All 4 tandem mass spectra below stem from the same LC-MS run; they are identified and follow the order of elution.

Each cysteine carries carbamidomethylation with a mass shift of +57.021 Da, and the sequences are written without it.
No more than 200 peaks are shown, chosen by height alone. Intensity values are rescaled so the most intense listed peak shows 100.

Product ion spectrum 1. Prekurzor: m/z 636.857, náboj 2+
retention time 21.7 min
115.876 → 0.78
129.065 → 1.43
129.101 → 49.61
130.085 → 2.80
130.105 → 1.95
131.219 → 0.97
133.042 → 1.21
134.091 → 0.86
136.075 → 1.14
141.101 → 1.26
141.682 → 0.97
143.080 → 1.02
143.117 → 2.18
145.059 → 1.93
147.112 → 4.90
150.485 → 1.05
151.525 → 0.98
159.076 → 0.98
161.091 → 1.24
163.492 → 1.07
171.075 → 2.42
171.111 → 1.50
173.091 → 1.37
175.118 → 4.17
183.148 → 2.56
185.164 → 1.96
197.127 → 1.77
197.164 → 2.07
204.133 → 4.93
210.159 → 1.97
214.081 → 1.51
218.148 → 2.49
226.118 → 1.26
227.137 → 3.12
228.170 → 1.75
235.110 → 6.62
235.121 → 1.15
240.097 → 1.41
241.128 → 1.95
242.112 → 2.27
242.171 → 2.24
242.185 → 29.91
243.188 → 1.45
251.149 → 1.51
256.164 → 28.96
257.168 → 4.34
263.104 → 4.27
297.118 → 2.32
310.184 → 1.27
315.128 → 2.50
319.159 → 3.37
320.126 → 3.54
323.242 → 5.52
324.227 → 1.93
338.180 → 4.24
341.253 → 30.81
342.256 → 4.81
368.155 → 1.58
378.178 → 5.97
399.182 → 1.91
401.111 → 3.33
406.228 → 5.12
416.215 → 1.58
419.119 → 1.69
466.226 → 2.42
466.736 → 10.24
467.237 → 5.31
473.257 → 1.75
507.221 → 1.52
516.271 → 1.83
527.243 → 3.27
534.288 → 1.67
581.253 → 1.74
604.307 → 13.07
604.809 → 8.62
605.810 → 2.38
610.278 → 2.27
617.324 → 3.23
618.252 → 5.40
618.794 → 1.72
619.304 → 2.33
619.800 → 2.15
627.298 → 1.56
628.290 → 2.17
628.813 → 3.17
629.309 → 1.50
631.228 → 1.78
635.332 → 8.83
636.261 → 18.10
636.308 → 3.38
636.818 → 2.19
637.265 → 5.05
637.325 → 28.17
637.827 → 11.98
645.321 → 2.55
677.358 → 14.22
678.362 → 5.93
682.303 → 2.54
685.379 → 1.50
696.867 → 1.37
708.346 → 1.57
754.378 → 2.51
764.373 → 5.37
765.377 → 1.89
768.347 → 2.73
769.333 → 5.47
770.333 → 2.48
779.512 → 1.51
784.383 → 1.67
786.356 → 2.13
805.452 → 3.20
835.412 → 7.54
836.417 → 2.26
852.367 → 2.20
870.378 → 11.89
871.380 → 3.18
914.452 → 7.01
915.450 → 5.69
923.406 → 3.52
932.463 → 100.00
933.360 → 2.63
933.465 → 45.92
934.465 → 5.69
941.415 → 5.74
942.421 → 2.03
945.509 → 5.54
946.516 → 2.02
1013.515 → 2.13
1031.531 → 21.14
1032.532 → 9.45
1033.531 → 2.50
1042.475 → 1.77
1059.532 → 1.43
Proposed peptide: IKVPAETQTGTK (99%)
Formula: C55H97N15O19
Calculated mass: 1271.7085 Da
Share of listed intensity explained: 52%
Bond coverage: 7 of 11
From protein: Chaperone DnaJ domain protein (Fjoh_2374, A5FHB1)
Protein's organism: Flavobacterium johnsoniae
What each peak is:
932.463	y9
129.101	y1-18
933.465	y9 iso1
341.253	b3
242.185	b2
1031.531	y10
466.736	y9(2+)
1032.532	y10 iso1
835.412	y8
914.452	y9-18
915.450	y9-18 iso1
934.465	y9 iso2
323.242	b3-18
764.373	y7
467.237	y9(2+) iso1
406.228	y4
147.112	y1
342.256	b3 iso1
527.243	int PAETQ
617.324	y6-18
130.085	y1-17
1033.531	y10 iso2
836.417	y8 iso1
628.290	int PAETQT
1013.515	y10-18
130.105	y1-18 iso1
324.227	b3-17
399.182	int PAET
765.377	y7 iso1
516.271	y10(2+)
197.127	int VP
228.170	int KV
534.288	y5
243.188	b2 iso1
159.076	int TG
Looks chimeric with: GSSTATSTDFDGK, 2+, precursor 637.28. Ions: b2 145.059, y2 204.133, y3 319.159, y4 466.226, y5 581.253, y6 682.303, y7 769.333, y8 870.378, y9 941.415

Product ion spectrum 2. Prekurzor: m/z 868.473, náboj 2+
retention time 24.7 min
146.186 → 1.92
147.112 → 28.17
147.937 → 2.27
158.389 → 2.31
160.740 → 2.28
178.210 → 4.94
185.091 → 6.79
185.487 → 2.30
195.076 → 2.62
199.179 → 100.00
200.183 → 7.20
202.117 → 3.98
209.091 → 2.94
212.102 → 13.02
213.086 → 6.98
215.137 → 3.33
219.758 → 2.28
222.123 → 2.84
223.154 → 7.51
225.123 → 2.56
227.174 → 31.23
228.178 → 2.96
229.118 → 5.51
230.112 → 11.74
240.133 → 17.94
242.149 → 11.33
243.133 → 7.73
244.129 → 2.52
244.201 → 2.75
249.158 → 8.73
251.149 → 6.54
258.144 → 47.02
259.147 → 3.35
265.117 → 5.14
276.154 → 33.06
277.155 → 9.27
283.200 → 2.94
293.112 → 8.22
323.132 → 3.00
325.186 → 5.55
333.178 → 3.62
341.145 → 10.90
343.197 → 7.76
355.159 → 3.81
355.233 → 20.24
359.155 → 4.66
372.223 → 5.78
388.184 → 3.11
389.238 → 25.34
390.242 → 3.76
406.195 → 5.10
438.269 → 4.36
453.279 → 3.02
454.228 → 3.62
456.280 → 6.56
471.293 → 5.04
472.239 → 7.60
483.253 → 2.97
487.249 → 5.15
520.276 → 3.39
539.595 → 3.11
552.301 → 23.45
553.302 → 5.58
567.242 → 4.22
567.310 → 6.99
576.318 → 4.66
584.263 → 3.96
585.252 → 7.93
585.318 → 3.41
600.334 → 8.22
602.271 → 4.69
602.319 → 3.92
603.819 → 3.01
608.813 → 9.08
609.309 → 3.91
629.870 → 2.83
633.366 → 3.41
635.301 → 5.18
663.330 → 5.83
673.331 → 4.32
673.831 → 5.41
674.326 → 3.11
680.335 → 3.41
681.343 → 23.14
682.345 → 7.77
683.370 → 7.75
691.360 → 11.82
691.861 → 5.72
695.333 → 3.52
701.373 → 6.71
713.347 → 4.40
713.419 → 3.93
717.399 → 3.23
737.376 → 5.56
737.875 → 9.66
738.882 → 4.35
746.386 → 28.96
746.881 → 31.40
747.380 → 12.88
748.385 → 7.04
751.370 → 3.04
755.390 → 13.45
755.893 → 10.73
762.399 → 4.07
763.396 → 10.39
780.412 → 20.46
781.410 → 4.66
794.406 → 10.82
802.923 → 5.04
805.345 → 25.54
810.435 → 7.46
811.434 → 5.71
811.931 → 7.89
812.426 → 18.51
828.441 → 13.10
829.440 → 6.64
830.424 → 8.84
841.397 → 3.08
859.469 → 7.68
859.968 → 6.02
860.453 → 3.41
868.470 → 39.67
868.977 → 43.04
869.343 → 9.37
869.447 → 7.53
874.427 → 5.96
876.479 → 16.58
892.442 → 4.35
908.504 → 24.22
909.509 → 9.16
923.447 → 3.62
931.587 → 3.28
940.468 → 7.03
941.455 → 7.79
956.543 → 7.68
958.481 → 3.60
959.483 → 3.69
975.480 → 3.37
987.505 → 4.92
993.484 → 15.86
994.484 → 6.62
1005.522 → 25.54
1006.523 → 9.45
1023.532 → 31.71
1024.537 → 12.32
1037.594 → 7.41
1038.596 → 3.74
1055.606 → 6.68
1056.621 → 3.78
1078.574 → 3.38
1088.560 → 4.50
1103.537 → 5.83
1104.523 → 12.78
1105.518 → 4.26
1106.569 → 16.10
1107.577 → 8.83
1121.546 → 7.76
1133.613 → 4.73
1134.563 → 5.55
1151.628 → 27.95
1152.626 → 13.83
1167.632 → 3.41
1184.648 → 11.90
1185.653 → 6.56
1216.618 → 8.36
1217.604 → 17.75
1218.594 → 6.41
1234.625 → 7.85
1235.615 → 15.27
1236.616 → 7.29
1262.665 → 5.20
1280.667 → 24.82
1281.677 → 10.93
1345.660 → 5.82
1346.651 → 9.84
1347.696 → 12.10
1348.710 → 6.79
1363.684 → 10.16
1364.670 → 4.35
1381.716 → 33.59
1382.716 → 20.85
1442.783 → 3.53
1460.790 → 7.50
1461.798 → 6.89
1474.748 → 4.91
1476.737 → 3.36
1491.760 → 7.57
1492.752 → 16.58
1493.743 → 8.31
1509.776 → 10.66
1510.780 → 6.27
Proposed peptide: LIQTEKDKVEYLEK (99%)
Formula: C78H130N18O26
Calculated mass: 1734.9404 Da
Share of listed intensity explained: 66%
Bond coverage: 13 of 13
From protein: Transcriptional regulator, XRE family (Fjoh_0465, A5FMR3)
Protein's organism: Flavobacterium johnsoniae
What each peak is:
199.179	a2
258.144	y2-18
868.977	precursor(2+) iso1
868.470	precursor(2+)
1381.716	y11
276.154	y2
1023.532	y8
746.881	y12-17(2+)
227.174	b2
746.386	y12-18(2+)
147.112	y1
1151.628	y9
1005.522	y8-18
389.238	y3
1280.667	y10
908.504	y7
552.301	y4
681.343	y5
1382.716	y11 iso1
780.412	y6
355.233	b3
1492.752	y12-17
1152.626	y9 iso1
755.390	y12(2+)
828.441	b7
212.102	int QT-18
747.380	y12-17(2+) iso1
1024.537	y8 iso1
1184.648	b10
691.360	y11(2+)
230.112	int QT
242.149	int IQ
1281.677	y10 iso1
341.145	int QTE-18
755.893	y12(2+) iso1
1509.776	y12
1006.523	y8-18 iso1
277.155	int YL
909.509	y7 iso1
249.158	int YL-28
1493.743	y12-17 iso1
293.112	int EY
811.931	y13(2+)
682.345	y5 iso1
343.197	int IQT
243.133	int LE
956.543	b8
859.469	precursor-18(2+)
472.239	int IQTE
1491.760	y12-18
1460.790	b12
810.435	b7-18
1037.594	b9-18
200.183	a2 iso1
567.310	b5-18
1461.798	b12 iso1
1055.606	b9
829.440	b7 iso1
456.280	b4
1185.653	b10 iso1
1510.780	y12 iso1
859.968	precursor-18(2+) iso1
663.330	y5-18
372.223	int KDK
691.861	y11(2+) iso1
811.434	b7-18 iso1
553.302	y4 iso1
325.186	int IQT-18
229.118	int VE
1262.665	y10-18
487.249	int QTEK
265.117	int EY-28
406.195	int EYL
471.293	int KDKV
802.923	y13-18(2+)
1133.613	y9-18
359.155	int QTE
576.318	y9(2+)
781.410	y6 iso1
438.269	b4-18
762.399	y6-18
202.117	int QT-28
713.419	b6
390.242	y3 iso1
1038.596	b9-18 iso1
1442.783	b12-18
1167.632	b10-17
585.318	b5
520.276	int KVEY
259.147	y2-18 iso1
215.137	int LE-28
388.184	int EYL-18
228.178	b2 iso1
225.123	int LE-18
244.129	int KD

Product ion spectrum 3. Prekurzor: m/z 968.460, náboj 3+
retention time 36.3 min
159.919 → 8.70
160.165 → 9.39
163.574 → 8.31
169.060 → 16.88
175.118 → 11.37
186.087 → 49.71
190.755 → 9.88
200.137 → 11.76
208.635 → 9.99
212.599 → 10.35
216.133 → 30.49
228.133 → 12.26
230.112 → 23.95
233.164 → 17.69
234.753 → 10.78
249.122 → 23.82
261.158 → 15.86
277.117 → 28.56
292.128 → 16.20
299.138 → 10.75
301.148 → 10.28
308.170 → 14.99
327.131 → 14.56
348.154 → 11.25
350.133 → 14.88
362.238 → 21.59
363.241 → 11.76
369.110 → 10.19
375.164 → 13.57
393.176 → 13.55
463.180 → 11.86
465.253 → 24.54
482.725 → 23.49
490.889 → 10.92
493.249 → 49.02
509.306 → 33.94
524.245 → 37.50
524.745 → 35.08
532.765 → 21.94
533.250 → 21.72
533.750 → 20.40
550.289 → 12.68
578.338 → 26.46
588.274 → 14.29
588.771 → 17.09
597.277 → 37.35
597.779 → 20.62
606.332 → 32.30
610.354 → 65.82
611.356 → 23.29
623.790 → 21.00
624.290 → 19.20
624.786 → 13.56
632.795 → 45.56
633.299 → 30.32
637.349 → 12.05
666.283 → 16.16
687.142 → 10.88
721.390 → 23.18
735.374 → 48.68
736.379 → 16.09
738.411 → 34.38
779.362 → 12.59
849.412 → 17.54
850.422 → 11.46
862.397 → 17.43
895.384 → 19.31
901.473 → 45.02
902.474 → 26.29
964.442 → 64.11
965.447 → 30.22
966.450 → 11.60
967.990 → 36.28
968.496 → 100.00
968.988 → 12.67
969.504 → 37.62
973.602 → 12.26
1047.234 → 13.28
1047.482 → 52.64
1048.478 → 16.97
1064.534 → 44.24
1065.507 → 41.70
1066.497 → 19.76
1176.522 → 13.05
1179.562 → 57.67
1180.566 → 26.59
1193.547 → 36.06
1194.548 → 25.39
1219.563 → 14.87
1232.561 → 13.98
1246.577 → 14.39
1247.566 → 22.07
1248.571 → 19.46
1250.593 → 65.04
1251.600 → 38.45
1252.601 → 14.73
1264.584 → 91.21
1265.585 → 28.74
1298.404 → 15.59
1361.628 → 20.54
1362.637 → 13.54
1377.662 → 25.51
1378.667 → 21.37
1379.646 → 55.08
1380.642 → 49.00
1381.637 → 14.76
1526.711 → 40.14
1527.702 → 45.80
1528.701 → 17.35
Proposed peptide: ANIGHIENDTQALFEADYYQTFSKK (99%)
Formula: C130H191N33O43
Calculated mass: 2902.3774 Da
Share of listed intensity explained: 80%
Bond coverage: 19 of 24
From protein: YaiO beta-barrel domain-containing protein (Fjoh_3923, A5FCY8)
Protein's organism: Flavobacterium johnsoniae
What each peak is:
1264.584	b12
610.354	y5
1250.593	y10
964.442	b9
1179.562	y9
1379.646	y11
1047.482	b10-18
186.087	b2
493.249	b5
1380.642	y11 iso1
735.374	b7
1527.702	y12 iso1
632.795	b12(2+)
901.473	y7
1064.534	y8
1526.711	y12
1251.600	y10 iso1
524.245	b10-18(2+)
597.277	b11(2+)
1193.547	b11
524.745	b10-18(2+) iso1
738.411	y6
509.306	y4
606.332	b6
216.133	int SK
633.299	b12(2+) iso1
965.447	b9 iso1
1265.585	b12 iso1
277.117	int FE
1180.566	y9 iso1
578.338	a6
902.474	y7 iso1
1377.662	b13
1194.548	b11 iso1
465.253	a5
230.112	int TQ
249.122	int TF
482.725	b9(2+)
611.356	y5 iso1
721.390	y6-17
1247.566	b12-17
533.250	b10(2+)
362.238	y3
1378.667	b13 iso1
623.790	b12-18(2+)
597.779	b11(2+) iso1
1361.628	y11-18
533.750	b10(2+) iso1
1248.571	b12-17 iso1
624.290	b12-18(2+) iso1
233.164	int LF-28
849.412	b8
1528.701	y12 iso2
588.771	b11-18(2+) iso1
1048.478	b10-18 iso1
169.060	b2-17
292.128	int YQ
736.379	b7 iso1
261.158	int LF
308.170	int IGH
350.133	int ADY
1381.637	y11 iso2
1252.601	y10 iso2
327.131	int YY
1246.577	b12-18
588.274	b11-18(2+)
375.164	int YQT-18
624.786	b12-18(2+) iso2
393.176	int YQT
1362.637	y11-18 iso1
1176.522	b11-17
228.133	int NI
463.180	int FEAD
200.137	int NI-28
363.241	y3 iso1
966.450	b9 iso2
850.422	b8 iso1
348.154	int FEA
299.138	int YY-28
301.148	int TQA

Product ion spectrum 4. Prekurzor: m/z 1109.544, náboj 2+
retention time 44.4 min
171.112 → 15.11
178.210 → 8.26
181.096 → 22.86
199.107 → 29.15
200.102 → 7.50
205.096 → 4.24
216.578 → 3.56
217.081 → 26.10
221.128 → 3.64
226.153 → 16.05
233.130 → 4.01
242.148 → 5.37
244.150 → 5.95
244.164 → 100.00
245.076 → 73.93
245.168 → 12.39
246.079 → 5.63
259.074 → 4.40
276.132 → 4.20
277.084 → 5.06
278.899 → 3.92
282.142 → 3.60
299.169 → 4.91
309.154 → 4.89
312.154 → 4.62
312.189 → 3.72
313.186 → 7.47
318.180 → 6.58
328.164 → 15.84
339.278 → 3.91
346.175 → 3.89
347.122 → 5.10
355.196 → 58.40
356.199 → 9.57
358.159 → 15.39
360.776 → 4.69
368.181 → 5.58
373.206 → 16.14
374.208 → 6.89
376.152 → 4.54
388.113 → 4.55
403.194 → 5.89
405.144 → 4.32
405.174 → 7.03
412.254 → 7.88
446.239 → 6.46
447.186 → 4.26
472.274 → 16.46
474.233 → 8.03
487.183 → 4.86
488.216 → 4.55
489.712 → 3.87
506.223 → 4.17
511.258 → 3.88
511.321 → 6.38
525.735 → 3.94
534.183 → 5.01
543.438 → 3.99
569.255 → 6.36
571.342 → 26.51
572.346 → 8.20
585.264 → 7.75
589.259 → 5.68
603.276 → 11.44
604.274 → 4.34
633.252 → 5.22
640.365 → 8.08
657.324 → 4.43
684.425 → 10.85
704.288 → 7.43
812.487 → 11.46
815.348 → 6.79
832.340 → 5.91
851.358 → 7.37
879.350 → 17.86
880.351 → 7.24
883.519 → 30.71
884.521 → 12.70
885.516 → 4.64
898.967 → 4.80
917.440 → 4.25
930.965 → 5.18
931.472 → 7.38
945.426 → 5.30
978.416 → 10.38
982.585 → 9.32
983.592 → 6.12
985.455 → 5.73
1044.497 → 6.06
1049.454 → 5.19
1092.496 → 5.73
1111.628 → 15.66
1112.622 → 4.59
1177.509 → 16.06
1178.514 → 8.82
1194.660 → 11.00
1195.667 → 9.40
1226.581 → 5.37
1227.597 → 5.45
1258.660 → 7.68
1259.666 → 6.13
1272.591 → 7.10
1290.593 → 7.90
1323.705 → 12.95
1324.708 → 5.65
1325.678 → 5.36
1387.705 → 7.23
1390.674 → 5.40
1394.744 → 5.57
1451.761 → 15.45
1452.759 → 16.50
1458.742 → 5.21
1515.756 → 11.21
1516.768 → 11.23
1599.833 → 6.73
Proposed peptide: DELPTFGAEM[Oxidation]EVAQIVVEPK (99%)
Formula: C98H156N22O34S
Calculated mass: 2217.0875 Da
Share of listed intensity explained: 72%
Bond coverage: 15 of 19
From protein: PpiC-type peptidyl-prolyl cis-trans isomerase (Fjoh_1949, A5FII5)
Protein's organism: Flavobacterium johnsoniae
What each peak is:
244.164	y2
245.076	b2
355.196	y3-18
883.519	y8
199.107	int PT
571.342	y5
217.081	a2
181.096	int PT-18
1452.759	y14-64 iso1
472.274	y4
373.206	y3
226.153	y2-18
328.164	int PTF-18
1111.628	y10
1451.761	y14-64
358.159	b3
171.112	int VA
1323.705	y12-64
884.521	y8 iso1
245.168	y2 iso1
812.487	y7
603.276	int PTFGAE
1516.768	y14 iso1
1515.756	y14
1194.660	y11-64
684.425	y6
356.199	y3-18 iso1
1195.667	y11-64 iso1
982.585	y9
572.346	y5 iso1
474.233	int PTFGA
412.254	int VAQI
1258.660	y11
200.102	int AQ
313.186	int AQI
931.472	y17(2+) iso1
1387.705	y12
405.174	int FGAE
374.208	y3 iso1
1259.666	y11 iso1
983.592	y9 iso1
403.194	int PTFG
1324.708	y12-64 iso1
246.079	b2 iso1
1394.744	y13-64
242.148	int QI
1458.742	y13
930.965	y17(2+)
277.084	int EM[Oxidation]
299.169	int VAQ
898.967	y17-64(2+)
1112.622	y10 iso1
376.152	int M[Oxidation]EV
259.074	int EM[Oxidation]-18
604.274	int PTFGAE iso1
405.144	int GAEM[Oxidation]
447.186	int M[Oxidation]EVA
205.096	int FG
276.132	int FGA
346.175	int PTF
312.189	int LPT

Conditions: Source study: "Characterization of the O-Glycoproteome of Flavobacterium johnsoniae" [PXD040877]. Sample source (organism): Flavobacterium johnsoniae UW101. Experimental condition: strain: UW101; material: soluble fraction; extract: SDS-PAGE gel bands, trypsin digest. Enzyme used for proteolysis: trypsin. Which instrument? Orbitrap Fusion Lumos.